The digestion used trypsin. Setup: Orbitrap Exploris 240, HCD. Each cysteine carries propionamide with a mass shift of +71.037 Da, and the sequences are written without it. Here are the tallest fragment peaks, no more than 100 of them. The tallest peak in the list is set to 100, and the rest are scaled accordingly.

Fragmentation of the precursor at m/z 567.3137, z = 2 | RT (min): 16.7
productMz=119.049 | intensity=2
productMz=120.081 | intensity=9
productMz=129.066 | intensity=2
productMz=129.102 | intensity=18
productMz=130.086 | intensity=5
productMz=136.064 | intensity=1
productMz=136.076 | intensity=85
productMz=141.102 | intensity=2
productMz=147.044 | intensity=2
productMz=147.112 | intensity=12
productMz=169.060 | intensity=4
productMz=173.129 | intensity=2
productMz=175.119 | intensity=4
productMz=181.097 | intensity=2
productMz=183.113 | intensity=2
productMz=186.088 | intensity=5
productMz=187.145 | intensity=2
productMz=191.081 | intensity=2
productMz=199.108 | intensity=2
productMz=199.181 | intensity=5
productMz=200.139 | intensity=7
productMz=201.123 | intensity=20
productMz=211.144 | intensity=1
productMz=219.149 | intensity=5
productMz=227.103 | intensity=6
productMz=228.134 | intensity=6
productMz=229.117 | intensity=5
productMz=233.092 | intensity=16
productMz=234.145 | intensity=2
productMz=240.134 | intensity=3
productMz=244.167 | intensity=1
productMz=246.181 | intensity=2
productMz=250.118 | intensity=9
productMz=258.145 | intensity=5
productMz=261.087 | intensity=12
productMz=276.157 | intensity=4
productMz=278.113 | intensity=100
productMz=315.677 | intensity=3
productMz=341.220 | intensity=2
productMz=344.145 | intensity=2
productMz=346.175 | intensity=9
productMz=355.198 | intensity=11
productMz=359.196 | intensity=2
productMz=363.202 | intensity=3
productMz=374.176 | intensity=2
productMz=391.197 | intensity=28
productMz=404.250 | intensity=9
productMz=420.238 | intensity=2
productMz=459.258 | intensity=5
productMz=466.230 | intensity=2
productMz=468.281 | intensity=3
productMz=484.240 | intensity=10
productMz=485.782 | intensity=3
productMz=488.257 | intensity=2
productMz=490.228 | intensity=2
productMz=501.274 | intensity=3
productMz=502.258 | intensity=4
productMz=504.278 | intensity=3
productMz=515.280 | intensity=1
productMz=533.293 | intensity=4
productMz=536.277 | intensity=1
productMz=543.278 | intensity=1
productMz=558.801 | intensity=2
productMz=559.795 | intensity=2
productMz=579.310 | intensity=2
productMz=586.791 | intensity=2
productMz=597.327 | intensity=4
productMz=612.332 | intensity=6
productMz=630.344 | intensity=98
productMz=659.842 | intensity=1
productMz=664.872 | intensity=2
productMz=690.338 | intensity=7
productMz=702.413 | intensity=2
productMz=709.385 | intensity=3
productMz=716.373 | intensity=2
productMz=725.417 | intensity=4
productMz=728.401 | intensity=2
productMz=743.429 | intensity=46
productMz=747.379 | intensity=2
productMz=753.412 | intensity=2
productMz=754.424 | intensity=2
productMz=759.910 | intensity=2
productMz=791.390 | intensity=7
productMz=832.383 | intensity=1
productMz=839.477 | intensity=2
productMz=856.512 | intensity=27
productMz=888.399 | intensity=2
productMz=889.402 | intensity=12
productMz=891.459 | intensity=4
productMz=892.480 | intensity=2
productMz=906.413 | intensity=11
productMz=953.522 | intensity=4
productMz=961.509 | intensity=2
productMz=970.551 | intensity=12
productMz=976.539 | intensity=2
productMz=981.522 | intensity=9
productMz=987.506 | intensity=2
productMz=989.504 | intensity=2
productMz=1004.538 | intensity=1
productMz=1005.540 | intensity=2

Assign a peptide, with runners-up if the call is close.
1. YNILPEKEK | very strong, 99%

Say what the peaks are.
y(1)-H2O 129.102
y(1)-NH3 130.086
imm Y 136.076
y(1) 147.112
PE-CO internal 199.108
NI-CO internal 200.139
LP internal 211.144
PE internal 227.103
NI internal 228.134
a(2) 250.118
y(2)-H2O 258.145
b(2)-NH3 261.087
y(2) 276.157
b(2) 278.113
y(5)++ 315.677
NIL internal 341.220
PEK internal 355.198
a(3) 363.202
b(3) 391.197
y(3) 404.250
LPEK internal 468.281
PEKE internal 484.240
y(8)++ 485.782
b(4) 504.278
y(4)-H2O 515.280
y(4) 533.293
precursor-NH3++ 558.801
y(5)-H2O 612.332
y(5) 630.344
y(6)-H2O 725.417
y(6) 743.429
y(7) 856.512
y(8)-NH3 953.522
y(8) 970.551
b(8) 987.506

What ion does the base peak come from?
The identity of the m/z 278.113 peak is b(2): the first 2 residues (YN), charge 1+.

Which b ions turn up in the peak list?
b2, b3, b4 and b8.